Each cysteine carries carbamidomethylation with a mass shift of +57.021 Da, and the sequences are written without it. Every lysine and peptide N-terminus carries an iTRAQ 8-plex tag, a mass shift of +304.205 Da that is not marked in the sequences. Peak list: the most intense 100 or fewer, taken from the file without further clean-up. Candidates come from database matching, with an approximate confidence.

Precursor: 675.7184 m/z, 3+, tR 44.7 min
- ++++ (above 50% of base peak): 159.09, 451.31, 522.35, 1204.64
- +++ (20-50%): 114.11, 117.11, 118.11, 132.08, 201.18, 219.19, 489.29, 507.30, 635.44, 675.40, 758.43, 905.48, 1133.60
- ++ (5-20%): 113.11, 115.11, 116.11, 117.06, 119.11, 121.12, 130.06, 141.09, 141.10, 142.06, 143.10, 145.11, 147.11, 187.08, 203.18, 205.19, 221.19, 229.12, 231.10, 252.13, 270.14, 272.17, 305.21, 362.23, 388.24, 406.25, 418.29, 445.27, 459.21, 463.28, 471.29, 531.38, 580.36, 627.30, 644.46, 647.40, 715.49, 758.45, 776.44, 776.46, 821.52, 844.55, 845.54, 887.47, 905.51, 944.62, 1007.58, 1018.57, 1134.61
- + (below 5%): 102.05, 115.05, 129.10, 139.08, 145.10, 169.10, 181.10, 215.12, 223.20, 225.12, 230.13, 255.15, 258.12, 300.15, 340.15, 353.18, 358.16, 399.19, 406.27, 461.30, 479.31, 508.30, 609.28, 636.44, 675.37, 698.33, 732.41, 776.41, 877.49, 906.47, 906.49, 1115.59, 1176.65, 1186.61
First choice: TTPATELDAWLAK
Assignment confidence: 0.99
Formula: C78[13C]14H149N21[15N]2O27
Calculated monoisotopic mass: 2024.1404 Da
Explained intensity: 64%
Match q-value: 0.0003
Source protein: UPF0696 protein C11orf68 homolog (Bles03, Q8VD62)
Observed mass: 2024.133 Da
Stretches of unproven order: P3-T5
Fragment ions:
imm(E): 102.05
reporter: 113.11
reporter: 114.11
reporter: 115.11
reporter: 116.11
reporter: 117.11
reporter: 118.11
reporter: 119.11
reporter: 121.12
int(PA-CO): 141.10
imm(W): 159.09
int(PA): 169.10
int(LD): 229.12
int(AW-CO): 230.13
int(TE): 231.10
int(TPA-H2O): 252.13
int(AW): 258.12
int(TPA): 270.14
int(LDA): 300.15
b1: 406.25
y1: 451.31
int(TELD): 459.21
a2: 479.31
b2-H2O: 489.29
b2: 507.30
b2 iso1: 508.30
y2: 522.35
int(PATELD): 627.30
y3: 635.44
y3 iso1: 636.44
b5-H2O: 758.43
b5: 776.44
y4: 821.52
a6: 877.49
b6-H2O: 887.47
b6: 905.48
b6 iso1: 906.49
y6: 1007.58
b7: 1018.57
b8-H2O: 1115.59
b8: 1133.60
b8 iso1: 1134.61
b9-H2O: 1186.61
b9: 1204.64

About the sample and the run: Source species: Mus musculus. Sample conditions: material: cultured fibroblast cells; time: 24 h treatment; medium: DMEM with 10% fetal bovine serum; mixed in run: normal NIH-3T3 and Ras-transformed NIH-3T3 cells treated with vehicle (DMSO), geldanamycin, PU-H71 or pochoxime A. Enzymatic digestion was performed using trypsin. Analysis was carried out on TripleTOF 5600.